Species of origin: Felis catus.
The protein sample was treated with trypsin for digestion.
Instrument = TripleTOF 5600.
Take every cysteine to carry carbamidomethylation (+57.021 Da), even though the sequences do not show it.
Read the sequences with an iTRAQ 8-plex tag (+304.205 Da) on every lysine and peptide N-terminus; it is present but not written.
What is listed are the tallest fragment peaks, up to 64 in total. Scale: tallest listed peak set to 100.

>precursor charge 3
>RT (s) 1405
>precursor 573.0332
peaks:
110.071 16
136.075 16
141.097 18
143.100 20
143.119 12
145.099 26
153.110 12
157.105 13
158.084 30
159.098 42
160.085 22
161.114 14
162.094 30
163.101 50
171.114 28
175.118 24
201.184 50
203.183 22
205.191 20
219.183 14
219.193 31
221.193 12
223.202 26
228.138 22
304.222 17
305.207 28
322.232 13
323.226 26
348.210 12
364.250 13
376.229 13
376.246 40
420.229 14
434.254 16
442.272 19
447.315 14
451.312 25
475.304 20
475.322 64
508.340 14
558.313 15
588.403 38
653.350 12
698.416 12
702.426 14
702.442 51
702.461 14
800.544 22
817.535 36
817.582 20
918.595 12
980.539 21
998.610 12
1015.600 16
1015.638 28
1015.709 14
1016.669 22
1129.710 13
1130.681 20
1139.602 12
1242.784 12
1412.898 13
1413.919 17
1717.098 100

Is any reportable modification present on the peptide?
No.

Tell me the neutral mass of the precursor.
1716.078 Da, where the mass equals 3 times (m/z − 1.00728).

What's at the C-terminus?
The residue is arginine (R).

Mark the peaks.
y1 at 175.118 | y5 at 918.595 | y6 at 1015.638 | y6 2+ at 508.340 | y7 at 1129.710 | y8 at 1242.784 | b1 at 376.246 | b2 at 475.322 | b3 at 588.403 | b4 at 702.442 | y4-NH3 at 800.544 | a2 at 447.315 | parent at 1717.098

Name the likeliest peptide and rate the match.
AVLNPTPIKR
Confidence: 99%

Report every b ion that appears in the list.
b1, b2, b3 and b4.